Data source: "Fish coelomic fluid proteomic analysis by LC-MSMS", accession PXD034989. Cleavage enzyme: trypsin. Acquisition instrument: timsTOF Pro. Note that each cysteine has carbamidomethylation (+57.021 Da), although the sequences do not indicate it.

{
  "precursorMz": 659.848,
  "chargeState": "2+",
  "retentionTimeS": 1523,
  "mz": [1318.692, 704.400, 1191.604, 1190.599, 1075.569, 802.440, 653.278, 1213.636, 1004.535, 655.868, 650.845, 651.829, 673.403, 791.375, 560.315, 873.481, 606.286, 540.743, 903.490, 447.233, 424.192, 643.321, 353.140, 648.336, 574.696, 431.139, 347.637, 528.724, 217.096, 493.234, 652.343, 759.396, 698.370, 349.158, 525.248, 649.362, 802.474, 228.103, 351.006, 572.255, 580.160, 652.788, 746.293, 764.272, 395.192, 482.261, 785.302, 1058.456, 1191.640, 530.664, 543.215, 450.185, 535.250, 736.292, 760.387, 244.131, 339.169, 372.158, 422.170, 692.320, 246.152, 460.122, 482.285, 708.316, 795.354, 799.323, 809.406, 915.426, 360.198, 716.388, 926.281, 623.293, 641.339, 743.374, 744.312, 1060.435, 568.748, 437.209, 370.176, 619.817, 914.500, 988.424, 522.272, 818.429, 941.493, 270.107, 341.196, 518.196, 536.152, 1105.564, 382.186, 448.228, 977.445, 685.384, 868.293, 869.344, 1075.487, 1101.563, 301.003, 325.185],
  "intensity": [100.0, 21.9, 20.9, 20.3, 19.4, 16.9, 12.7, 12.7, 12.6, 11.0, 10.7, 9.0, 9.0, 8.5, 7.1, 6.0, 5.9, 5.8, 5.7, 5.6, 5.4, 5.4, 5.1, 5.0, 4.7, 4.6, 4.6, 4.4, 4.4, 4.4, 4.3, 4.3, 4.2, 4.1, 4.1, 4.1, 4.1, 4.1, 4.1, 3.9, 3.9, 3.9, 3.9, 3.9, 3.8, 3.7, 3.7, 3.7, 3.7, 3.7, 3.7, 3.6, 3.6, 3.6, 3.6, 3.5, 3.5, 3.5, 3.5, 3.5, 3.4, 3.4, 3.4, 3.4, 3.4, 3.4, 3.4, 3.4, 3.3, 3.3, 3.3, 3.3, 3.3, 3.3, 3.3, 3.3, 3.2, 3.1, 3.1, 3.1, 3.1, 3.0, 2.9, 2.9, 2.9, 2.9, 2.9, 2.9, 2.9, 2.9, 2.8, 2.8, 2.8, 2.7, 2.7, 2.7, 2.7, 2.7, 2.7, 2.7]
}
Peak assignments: 244.131 -> b(2), 360.198 -> y(3), 447.233 -> y(4), 560.315 -> y(5), 650.845 -> precursor-H2O^2+, 673.403 -> y(6), 759.396 -> b(7), 802.440 -> y(7), 903.490 -> y(8), 941.493 -> b(9)-H2O, 1004.535 -> y(9), 1075.569 -> y(10), 1190.599 -> y(11), 1191.604 -> y(11) isotope, 1318.692 -> precursor
Putative peptide: KDATTELISANR
P(correct): 0.99
Mods: none | Calculated monoisotopic mass: 1317.6888 Da | Matched intensity: 40% | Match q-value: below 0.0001 | Precursor neutral mass: 1317.681 Da